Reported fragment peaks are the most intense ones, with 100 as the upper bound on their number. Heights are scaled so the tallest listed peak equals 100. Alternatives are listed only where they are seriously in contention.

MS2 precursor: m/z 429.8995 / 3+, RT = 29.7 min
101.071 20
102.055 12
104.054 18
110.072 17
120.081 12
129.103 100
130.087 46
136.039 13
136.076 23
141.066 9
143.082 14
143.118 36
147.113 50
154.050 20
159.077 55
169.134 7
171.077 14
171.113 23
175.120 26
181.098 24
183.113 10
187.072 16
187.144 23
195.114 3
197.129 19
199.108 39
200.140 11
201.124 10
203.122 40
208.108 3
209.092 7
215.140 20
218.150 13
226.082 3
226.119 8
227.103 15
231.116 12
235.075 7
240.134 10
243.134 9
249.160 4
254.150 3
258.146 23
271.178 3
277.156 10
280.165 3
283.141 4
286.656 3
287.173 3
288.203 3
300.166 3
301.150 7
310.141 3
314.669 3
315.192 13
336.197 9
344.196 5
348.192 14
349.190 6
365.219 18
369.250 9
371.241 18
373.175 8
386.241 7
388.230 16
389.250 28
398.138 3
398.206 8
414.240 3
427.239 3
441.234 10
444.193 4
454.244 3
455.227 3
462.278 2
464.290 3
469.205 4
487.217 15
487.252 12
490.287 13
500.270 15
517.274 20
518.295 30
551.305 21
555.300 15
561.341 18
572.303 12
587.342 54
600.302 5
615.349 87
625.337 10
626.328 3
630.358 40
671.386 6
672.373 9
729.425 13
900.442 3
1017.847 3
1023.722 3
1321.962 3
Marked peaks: 102.055 is imm(E); 129.103 is y1-18; 130.087 is y1-17; 147.113 is y1; 159.077 is a2; 187.072 is b2; 226.082 is b3-18; 258.146 is y2-18; 301.150 is int. GKD; 414.240 is int. GKDL; 441.234 is int. PTIE; 469.205 is b5-18; 487.217 is b5; 490.287 is y4; 572.303 is a6; 587.342 is y5; 600.302 is b6
Proposed peptide: DAGKDLTPTIEK, probability 99%
Precursor mass error: +3.8 ppm; Intensity explained: 29%
Probable second peptide in the scan: MVLEAAAR, 2+, precursor 430.74. Ions: 175.120 is y1; 231.116 is b2; 388.230 is y4; 517.274 is y5; 630.358 is y6; 729.425 is y7

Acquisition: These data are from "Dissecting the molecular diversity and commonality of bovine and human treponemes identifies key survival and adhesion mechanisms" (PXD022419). Sample details: material: cell pellet. Digestion protease: trypsin. The measurements were made on Q Exactive.